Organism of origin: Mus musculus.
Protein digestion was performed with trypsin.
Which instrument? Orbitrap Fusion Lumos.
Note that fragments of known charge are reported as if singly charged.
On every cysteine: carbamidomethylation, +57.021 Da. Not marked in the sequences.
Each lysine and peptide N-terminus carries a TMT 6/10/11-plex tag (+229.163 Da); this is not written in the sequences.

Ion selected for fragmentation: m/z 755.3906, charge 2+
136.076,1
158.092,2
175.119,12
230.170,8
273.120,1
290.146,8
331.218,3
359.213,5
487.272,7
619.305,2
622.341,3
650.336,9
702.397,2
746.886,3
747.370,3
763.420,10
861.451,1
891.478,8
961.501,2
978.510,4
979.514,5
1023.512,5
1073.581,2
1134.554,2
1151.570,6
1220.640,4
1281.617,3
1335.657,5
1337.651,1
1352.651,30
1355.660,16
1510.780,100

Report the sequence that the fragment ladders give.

A precursor at m/z 755.3906 with charge 2+ means a neutral mass of 1508.767 Da.

y fragments, read from the C-terminus, starting with one water and one proton (19.018):
y1 175.119: +156.101 = R
y2 290.146: +115.027 = D
y? 619.305: +329.159 = an unassigned stretch
y? 747.370: +128.065 = Q
y? 1023.512: +276.142 = a gap consistent with L/I + Y
y? 1151.570: +128.058 = Q
Final y -> MH+: 358.20 = perhaps E, after taking off the terminal +229.16

The b series goes from the N-terminus, and its starting value is a proton (1.007):
b1 359.213: +358.206 = perhaps E, after taking off the terminal +229.16
b2 487.272: +128.059 = Q
b3 650.336: +163.064 = Y
b4 763.420: +113.084 = L/I
b5 891.478: +128.058 = Q
b6 978.510: +87.032 = S
b8 1220.640: +242.130 = a gap consistent with E + L/I
b9 1335.657: +115.017 = D
Last b ion to whole peptide (MH+, less water): 156.11 = R

These singly charged ions give only part of the sequence: [gap 358.206]QYLQS[gap 242.130]DR. L stands for leucine or isoleucine, which have the same mass.

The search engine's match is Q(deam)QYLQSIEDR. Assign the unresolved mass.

(tmt)-Q(deam) accounts for the 358.206 gap (calc. 358.206).
IE accounts for the 242.130 gap (calc. 242.127).
Its calculated mass is 1508.767 Da, and the precursor gives 1508.767.

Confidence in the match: 99%
Marked peaks: y1 175.12, b4 763.42, b3 650.34, whole tag 230.17, b5 891.48, y2 290.15, b2 487.27, y9 1151.57, b1 359.21, b9 1335.66, y8 1023.51, b8 1220.64, b6 978.51, a3 622.34, a1 331.22, y6 747.37, y1-NH3 158.09, b7-H2O 1073.58, y5 619.31, y9-NH3 1134.55, Imm-Y 136.08, y2-NH3 273.12